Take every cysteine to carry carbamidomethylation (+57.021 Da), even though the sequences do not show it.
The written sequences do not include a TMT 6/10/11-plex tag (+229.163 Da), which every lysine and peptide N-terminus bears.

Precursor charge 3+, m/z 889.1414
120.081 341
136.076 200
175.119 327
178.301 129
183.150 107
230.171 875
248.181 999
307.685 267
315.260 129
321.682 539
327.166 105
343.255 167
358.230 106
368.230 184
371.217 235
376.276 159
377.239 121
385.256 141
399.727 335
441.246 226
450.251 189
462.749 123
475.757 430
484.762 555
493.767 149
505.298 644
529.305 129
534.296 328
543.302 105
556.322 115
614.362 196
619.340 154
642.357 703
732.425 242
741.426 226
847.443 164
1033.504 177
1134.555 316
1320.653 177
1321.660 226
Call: FQHVGTSVFLSVTGEQYGNPIR, 99%
Modifications: only the fixed ones | Elemental formula: C118[13C]4H186N31[15N]O35 | Error: +6.0 ppm | Intensity explained: 71% | Protein match: Stromal cell-derived factor 2-like protein 1 (Sdf2l1, Q9ESP1) | Position in protein: 162-183 | Organism: Mus musculus | Measured neutral mass: 2664.402 Da
Peak annotations: 230.17 is cleaved tag | 642.36 is b3 | 505.30 is b2 | 484.76 is b7-H2O++ | 321.68 is b3++ | 120.08 is imm. F | 399.73 is b5++ | 534.30 is b8-H2O++ | 175.12 is y1 | 1134.56 is y10 | 371.22 is b4++ | 441.25 is b6-H2O++ | 1321.66 is y12 isotope | 741.43 is b4 | 136.08 is imm. Y | 614.36 is a3 | 450.25 is b6++ | 368.23 is y3-NH3 | 1320.65 is y12 | 1033.50 is y9 | 847.44 is y7 | 493.77 is b7++ | 385.26 is y3 | 377.24 is b1 | 556.32 is y5 | 543.30 is b8++

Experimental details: The biological material was derived from Mus musculus. Mouse model of Parkinson disease expressing A53T alpha-synuclein was compared with the same model carrying a mild mitochondrial protein import clogger (Ant1 mutant). Detergent-insoluble fractions of spinal cord were analysed by TMT proteomics to find co-aggregating mitochondrial proteins. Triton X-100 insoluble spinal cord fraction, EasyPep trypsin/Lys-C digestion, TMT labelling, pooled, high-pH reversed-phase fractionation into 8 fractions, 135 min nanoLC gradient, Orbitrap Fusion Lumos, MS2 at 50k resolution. The digesting enzyme was trypsin. Mass spectrometer used: Orbitrap Fusion Lumos.